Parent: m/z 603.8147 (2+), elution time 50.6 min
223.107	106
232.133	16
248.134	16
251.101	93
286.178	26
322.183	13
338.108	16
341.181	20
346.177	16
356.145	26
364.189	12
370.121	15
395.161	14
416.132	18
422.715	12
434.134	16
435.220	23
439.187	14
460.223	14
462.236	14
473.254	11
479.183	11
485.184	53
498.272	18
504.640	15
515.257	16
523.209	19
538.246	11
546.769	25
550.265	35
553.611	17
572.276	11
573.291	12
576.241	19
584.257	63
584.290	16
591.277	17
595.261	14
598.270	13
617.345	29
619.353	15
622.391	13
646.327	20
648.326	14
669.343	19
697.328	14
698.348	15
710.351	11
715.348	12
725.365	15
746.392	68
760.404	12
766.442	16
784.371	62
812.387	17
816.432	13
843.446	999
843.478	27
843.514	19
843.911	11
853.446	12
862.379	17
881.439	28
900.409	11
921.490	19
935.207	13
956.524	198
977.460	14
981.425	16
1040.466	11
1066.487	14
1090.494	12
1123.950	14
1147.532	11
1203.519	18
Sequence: SYITHDMIVK 60%
Precursor neutral mass: 1205.615 Da
Peak annotations: 223.107 (a2); 251.101 (b2); 346.177 (b3-18); 364.189 (b3); 485.184 (internal-THDM); 584.290 (b5-18); 725.365 (y6-17); 843.446 (y7); 956.524 (y8)

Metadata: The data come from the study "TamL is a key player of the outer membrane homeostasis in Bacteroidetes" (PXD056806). The sample comes from Flavobacterium johnsoniae. The sample: medium: CYE medium. Digestion protease: trypsin. The peptides were measured on timsTOF Pro.